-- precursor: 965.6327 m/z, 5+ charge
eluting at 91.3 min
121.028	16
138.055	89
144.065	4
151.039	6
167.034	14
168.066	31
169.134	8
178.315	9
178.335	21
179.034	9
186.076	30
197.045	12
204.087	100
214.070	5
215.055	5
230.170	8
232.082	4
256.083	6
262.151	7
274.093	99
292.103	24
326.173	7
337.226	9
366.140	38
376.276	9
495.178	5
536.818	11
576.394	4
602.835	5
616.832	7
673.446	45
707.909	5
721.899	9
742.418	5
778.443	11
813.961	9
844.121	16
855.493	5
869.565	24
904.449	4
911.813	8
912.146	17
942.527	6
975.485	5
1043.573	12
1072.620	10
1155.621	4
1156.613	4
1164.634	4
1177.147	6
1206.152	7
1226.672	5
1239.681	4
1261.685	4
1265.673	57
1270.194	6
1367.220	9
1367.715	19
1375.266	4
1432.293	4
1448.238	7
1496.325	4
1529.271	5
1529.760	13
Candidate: (+229.16)-K(+229.16)LC(+57.02)PDC(+57.02)PLLAPLN(+2495.87)DSR picked at isotope +1
Assignment confidence: 90%
Formula: C190[13C]8H326N32[15N]2O98S2; Calculated mass: 4822.1222 Da; Intensity explained: 66%; Bond coverage: 6 of 15; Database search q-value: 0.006; Organism: Bos taurus; Order not fixed by the main ion series: K1-D5, P7-L8, P11-D14, S15-R16
Peaks accounted for:
121.028	16 [unassigned]
138.055	89 [HexNAc fragment]
144.065	4 [HexNAc fragment]
151.039	6 [unassigned]
167.034	14 [unassigned]
168.066	31 [HexNAc-2H2O]
169.134	8 [unassigned]
178.315	9 [unassigned]
178.335	21 [unassigned]
179.034	9 [unassigned]
186.076	30 [HexNAc-H2O]
197.045	12 [unassigned]
204.087	100 [HexNAc]
214.070	5 [unassigned]
215.055	5 [unassigned]
230.170	8 [intact tag]
232.082	4 [unassigned]
256.083	6 [unassigned]
262.151	7 [y2]
274.093	99 [NeuAc-H2O]
292.103	24 [NeuAc]
326.173	7 [unassigned]
337.226	9 [unassigned]
366.140	38 [HexHexNAc]
376.276	9 [unassigned]
495.178	5 [unassigned]
536.818	11 [b5^2]
576.394	4 [unassigned]
602.835	5 [unassigned]
616.832	7 [b6^2]
673.446	45 [unassigned]
707.909	5 [unassigned]
721.899	9 [b8^2]
742.418	5 [unassigned]
778.443	11 [b9^2]
813.961	9 [b10^2]
844.121	16 [Y1^3]
855.493	5 [unassigned]
869.565	24 [unassigned]
904.449	4 [unassigned]
911.813	8 [Y2^3]
912.146	17 [Y2^3+i]
942.527	6 [unassigned]
975.485	5 [unassigned]
1043.573	12 [unassigned]
1072.620	10 [b5]
1155.621	4 [unassigned]
1156.613	4 [unassigned]
1164.634	4 [unassigned]
1177.147	6 [unassigned]
1206.152	7 [unassigned]
1226.672	5 [unassigned]
1239.681	4 [unassigned]
1261.685	4 [unassigned]
1265.673	57 [Y1^2]
1270.194	6 [unassigned]
1367.220	9 [Y2^2]
1367.715	19 [Y2^2+i]
1375.266	4 [unassigned]
1432.293	4 [unassigned]
1448.238	7 [Y3^2]
1496.325	4 [unassigned]
1529.271	5 [Y4^2]
1529.760	13 [Y4^2+i]

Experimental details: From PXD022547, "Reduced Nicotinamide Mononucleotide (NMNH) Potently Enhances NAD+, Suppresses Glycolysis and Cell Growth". The biological source of the sample is Homo sapiens. Recorded for this sample: material: cultured cells. The proteins had been digested by trypsin. Spectra were acquired by HCD fragmentation; the instrument was Orbitrap Fusion Lumos.